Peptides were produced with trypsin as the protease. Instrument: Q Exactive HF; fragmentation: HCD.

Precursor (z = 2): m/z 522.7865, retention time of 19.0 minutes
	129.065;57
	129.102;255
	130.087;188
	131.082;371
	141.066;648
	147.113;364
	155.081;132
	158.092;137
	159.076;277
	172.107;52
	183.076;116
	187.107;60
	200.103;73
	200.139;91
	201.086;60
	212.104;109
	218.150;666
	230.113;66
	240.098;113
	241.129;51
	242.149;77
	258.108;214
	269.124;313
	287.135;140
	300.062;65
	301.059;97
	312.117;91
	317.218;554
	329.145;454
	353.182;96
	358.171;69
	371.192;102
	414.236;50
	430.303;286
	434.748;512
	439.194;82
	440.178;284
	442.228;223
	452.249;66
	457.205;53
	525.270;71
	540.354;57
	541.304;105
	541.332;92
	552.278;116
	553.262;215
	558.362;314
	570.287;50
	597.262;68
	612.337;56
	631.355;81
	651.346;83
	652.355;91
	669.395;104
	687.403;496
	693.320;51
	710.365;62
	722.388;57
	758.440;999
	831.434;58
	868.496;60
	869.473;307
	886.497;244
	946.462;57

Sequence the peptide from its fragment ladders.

Neutral precursor mass: 1043.558 Da, from m/z 522.7865 at charge 2+.

y ions, from the C-terminus, starting at water plus a proton (19.018):
y1 147.113: +128.095 = K
y2 218.150: +71.037 = A
y3 317.218: +99.068 = V
y4 430.303: +113.085 = L/I
y5 558.362: +128.059 = Q
y6 687.403: +129.041 = E
y7 758.440: +71.037 = A
y8 886.497: +128.057 = Q
The last y ion falls 158.07 short of MH+, which corresponds to a gap (could be A + S, or G + T, in either order)

The b-ion series, read from the N-terminus, with a start of 1.007 (one proton):
b2 159.076: +158.069 = a gap (could be A + S, or G + T, in either order)
b3 287.135: +128.059 = Q
b4 358.171: +71.036 = A

Result: <158.069>QAEQLVAK, incomplete where a mass is shown. L is written for L/I.

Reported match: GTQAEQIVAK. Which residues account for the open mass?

- GT: calculated 158.069, observed 158.069
Total: 1043.561 Da calculated, 1043.558 Da from the precursor.

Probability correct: 0.99
Fragment ions:
  129.102 y1-H2O
  130.087 y1-NH3
  131.082 a2
  141.066 b2-H2O
  147.113 y1
  159.076 b2
  172.107 int. QA-CO
  183.076 int. AE-H2O
  200.103 int. QA
  200.139 y2-H2O
  201.086 int. AE
  212.104 int. TQ-H2O
  218.150 y2
  230.113 int. TQ
  240.098 int. EQ-H2O
  242.149 int. QI
  258.108 int. EQ
  269.124 b3-H2O
  287.135 b3
  317.218 y3
  329.145 int. QAE
  353.182 int. EQI-H2O
  358.171 b4
  371.192 int. EQI
  430.303 y4
  434.748 y8-H2O++
  442.228 int. AEQI
  457.205 int. QAEQ
  541.332 y5-NH3
  558.362 y5
  597.262 b6-H2O
  669.395 y6-H2O
  687.403 y6
  758.440 y7
  868.496 y8-H2O
  869.473 y8-NH3
  886.497 y8